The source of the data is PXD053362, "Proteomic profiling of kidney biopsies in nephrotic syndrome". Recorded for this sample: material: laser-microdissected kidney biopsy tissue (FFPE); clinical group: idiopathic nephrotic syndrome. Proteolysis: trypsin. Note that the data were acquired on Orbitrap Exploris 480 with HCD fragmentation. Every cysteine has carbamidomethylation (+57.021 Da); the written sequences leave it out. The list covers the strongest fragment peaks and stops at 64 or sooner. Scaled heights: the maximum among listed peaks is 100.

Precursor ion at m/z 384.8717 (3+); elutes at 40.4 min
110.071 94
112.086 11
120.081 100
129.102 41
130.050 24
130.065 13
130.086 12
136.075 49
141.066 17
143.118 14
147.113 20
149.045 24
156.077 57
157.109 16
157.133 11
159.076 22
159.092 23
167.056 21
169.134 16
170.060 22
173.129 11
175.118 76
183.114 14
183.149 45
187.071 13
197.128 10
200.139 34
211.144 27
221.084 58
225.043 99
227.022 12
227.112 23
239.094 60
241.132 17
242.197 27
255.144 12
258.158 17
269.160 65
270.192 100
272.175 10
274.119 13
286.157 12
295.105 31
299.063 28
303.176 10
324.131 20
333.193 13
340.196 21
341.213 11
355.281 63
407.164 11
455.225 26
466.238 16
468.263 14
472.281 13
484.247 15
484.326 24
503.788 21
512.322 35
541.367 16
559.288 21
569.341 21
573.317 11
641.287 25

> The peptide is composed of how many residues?
10 residues.

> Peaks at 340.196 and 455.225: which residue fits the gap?
The spacing comes out at 115.029. That corresponds to aspartate (D), residue mass 115.027.

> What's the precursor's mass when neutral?
1151.593 Da, the result of (m/z minus 1.00728) times 3.

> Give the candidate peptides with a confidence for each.
RLLEGEDAHL 99%

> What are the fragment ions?
m/z 110.071: imm(H)
m/z 112.086: imm(R-NH3)
m/z 242.197: a_2+
m/z 269.160: y_2+
m/z 270.192: b_2+
m/z 324.131: internal DAH
m/z 340.196: y_3+
m/z 355.281: a_3+
m/z 455.225: y_4+
m/z 484.326: a_4+
m/z 512.322: b_4+
m/z 569.341: b_5+
m/z 641.287: y_6+

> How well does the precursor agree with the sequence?
Using the theoretical m/z of 384.8718, one obtains an error of -0.2 ppm.